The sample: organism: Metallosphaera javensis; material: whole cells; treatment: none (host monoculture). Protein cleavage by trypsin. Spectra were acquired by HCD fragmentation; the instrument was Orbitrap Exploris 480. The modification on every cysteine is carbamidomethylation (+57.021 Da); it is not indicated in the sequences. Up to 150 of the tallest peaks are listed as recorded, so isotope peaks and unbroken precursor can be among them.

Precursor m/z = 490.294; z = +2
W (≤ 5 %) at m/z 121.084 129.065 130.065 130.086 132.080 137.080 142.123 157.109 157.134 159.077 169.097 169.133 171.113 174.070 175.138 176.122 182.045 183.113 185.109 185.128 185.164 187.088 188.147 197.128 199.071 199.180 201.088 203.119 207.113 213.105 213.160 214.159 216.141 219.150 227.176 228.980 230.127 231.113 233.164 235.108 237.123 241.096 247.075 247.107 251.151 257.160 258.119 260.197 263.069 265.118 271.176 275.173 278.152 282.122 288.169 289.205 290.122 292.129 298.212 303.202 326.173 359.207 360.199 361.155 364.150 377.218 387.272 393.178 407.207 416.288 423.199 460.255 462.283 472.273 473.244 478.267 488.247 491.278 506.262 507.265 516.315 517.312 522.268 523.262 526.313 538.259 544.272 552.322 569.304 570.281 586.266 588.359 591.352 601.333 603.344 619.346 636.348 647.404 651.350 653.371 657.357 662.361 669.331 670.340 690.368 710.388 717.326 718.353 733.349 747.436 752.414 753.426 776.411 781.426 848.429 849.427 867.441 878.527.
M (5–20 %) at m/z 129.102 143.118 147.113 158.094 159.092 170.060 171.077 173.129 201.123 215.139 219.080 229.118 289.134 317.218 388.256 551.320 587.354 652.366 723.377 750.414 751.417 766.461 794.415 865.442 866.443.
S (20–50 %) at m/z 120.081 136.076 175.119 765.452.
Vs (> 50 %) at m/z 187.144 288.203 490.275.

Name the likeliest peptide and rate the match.
1. TLLTYAGIK [99%]

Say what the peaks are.
187.14 [a2]; 765.45 [y7]; 136.08 [Y immonium]; 215.14 [b2]; 652.37 [y6]; 129.10 [y1-H2O]; 766.46 [y7 13C]; 147.11 [y1]; 388.26 [y4]; 317.22 [y3]; 551.32 [y5]; 188.15 [a2 13C]; 653.37 [y6 13C]; 130.09 [y1-NH3]; 393.18 [internal TYAG]; 747.44 [y7-H2O]; 137.08 [Y immonium 13C]; 260.20 [y2]; 292.13 [internal YAG]; 552.32 [y5 13C]; 197.13 [b2-H2O]; 878.53 [y8]; 216.14 [b2 13C]
Probable co-eluting peptide: SLAYMIGVK, 2+, precursor 491.28. Ions: 201.12 [b2]; 303.20 [y3]; 416.29 [y4]; 710.39 [y6]; 781.43 [y7]